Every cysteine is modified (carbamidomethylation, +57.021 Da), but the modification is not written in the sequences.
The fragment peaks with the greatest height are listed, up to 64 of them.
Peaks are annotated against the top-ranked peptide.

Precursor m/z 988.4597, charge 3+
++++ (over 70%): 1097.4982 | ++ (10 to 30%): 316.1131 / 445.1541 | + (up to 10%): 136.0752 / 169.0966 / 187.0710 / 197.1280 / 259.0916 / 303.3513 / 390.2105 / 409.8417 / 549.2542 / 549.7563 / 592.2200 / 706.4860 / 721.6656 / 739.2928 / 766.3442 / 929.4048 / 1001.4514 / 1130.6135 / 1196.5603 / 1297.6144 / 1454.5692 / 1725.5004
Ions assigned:
mz,ion
136.08,imm(Y)
169.10,internal-PA
187.07,b2
197.13,internal-VP
259.09,internal-EE
316.11,b3
390.21,y3
445.15,b4
549.25,y9 2+
592.22,b5
739.29,b6
766.34,y6
929.40,y7
1097.50,y9
1196.56,y10
1297.61,y11
1454.57,b13
Assignment: DAEEFFGEEVTEAVITVPAYFNDSQR
Reliability: high, 90%
Mods: none
Formula: C132H191N31O47
Theoretical neutral mass: 2962.3509 Da
Mass error: +2.2 ppm
Share of listed intensity explained: 85%
Cleavages seen: 12 of 25
Protein: Chaperone protein DnaK (dnaK, B9L8Z0)
Position in protein: 125-150
Neutral mass: 2962.357 Da
Residues the ladder does not order: D1-A2, G7-A13, V14-I15, P18-A19, F21-D23, S24-R26

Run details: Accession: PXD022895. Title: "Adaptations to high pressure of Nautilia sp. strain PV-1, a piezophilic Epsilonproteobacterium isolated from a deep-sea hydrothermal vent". The sample comes from Nautilia sp. PV-1. Cells lysed in Laemmli buffer with sonication and urea, SDS-PAGE gel bands trypsin-digested, peptides desalted on a precolumn and separated on a 75 µm nano column; label-free spectral counting on Q Exactive HF with nanoelectrospray. The sample: strain: PV-1; material: cells; genome: NZ_CP026530. The peptides result from digestion with trypsin. Data were collected on Q Exactive HF.